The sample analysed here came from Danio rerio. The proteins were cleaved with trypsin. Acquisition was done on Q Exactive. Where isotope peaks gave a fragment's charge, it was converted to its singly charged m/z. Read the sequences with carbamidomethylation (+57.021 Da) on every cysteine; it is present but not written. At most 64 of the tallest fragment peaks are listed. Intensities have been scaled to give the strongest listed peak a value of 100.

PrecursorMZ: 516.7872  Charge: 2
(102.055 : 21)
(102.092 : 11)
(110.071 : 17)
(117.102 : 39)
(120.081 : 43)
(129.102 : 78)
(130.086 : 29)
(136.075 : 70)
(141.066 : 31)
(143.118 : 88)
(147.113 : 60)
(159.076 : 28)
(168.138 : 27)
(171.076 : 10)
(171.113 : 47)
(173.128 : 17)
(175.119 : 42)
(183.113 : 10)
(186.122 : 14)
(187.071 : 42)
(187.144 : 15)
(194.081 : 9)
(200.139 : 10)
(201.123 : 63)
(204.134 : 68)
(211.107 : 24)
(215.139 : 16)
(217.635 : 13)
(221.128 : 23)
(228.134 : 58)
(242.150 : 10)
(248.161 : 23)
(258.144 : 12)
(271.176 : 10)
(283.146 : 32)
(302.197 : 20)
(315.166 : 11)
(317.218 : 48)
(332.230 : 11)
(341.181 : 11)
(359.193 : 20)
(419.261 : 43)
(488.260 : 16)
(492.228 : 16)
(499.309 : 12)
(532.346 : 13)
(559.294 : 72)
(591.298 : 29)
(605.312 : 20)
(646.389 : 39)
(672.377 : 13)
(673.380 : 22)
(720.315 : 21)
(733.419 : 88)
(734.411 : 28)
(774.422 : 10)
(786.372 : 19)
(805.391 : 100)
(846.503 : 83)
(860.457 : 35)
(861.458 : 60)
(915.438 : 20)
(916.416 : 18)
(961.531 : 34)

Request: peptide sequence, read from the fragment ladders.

Taking the precursor at m/z 516.7872 with its charge of 2+, we get a neutral mass of 1031.560 Da.

y ladder, starting at 19.018 for water plus a proton, read from the C-terminus:
y1 147.113: +128.095 = K
y3 332.230: +185.117 = maybe G + K; order not shown
y4 419.261: +87.031 = S
y5 532.346: +113.085 = L/I
y6 646.389: +114.043 = N
y7 733.419: +87.030 = S
y8 846.503: +113.084 = L/I
y9 961.531: +115.028 = D
From the last y ion up to MH+: 71.04 = A

These singly charged ions give only part of the sequence: ADLSNLS[gap 185.117]K. Any L could be I.

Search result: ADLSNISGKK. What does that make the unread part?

185.117 = GK (calculated 185.116)
Whole peptide: calculated 1031.561 Da, measured 1031.560.

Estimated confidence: very high, 99%
Marked peaks: 733.42 = y7+; 846.50 = y8+; 129.10 = y1-H2O+; 147.11 = y1+; 419.26 = y4+; 187.07 = b2+; 646.39 = y6+; 961.53 = y9+; 130.09 = y1-NH3+; 159.08 = a2+; 532.35 = y5+; 258.14 = internal ISG; 332.23 = y3+; 315.17 = internal LSN